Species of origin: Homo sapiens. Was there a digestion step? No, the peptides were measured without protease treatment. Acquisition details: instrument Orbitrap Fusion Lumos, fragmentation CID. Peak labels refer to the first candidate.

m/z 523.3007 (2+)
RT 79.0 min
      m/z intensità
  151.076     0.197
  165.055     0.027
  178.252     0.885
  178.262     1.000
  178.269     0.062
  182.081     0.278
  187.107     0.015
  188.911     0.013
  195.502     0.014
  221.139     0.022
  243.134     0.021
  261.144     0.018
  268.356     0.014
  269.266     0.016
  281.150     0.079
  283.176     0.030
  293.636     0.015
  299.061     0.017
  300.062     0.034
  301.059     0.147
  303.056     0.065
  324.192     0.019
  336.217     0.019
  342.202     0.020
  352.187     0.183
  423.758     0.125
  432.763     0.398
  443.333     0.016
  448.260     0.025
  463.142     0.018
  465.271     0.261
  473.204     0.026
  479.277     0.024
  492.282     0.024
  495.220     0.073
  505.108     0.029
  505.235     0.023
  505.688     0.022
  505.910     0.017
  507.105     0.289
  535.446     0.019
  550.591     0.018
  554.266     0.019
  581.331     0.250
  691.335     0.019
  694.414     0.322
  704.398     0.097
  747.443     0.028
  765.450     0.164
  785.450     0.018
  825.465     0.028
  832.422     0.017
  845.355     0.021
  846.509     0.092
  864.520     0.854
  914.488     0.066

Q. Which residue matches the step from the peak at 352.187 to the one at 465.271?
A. The residue mass of leucine or isoleucine (L/I) is 113.084, which matches the gap of 113.084.

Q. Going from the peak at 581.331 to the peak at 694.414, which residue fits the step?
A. The gap is 113.083, which matches leucine or isoleucine (L/I), residue mass 113.084.

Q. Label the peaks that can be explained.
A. [(182.081, "y1"), (281.150, "y2"), (352.187, "y3"), (465.271, "y4"), (704.398, "y7"), (342.202, "b3"), (581.331, "b6"), (694.414, "b7"), (765.450, "b8"), (864.520, "b9"), (324.192, "b3-H2O"), (492.282, "b5-H2O"), (747.443, "b8-H2O"), (846.509, "b9-H2O")]

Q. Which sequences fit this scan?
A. EVLPAALAVY
Confidence: confident, 99%
Alternatives: n/a

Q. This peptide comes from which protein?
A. E3 ubiquitin-protein ligase RNF213 (RNF213, Q63HN8), residues 1839 to 1848.

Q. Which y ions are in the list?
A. y1, y2, y3, y4 and y7.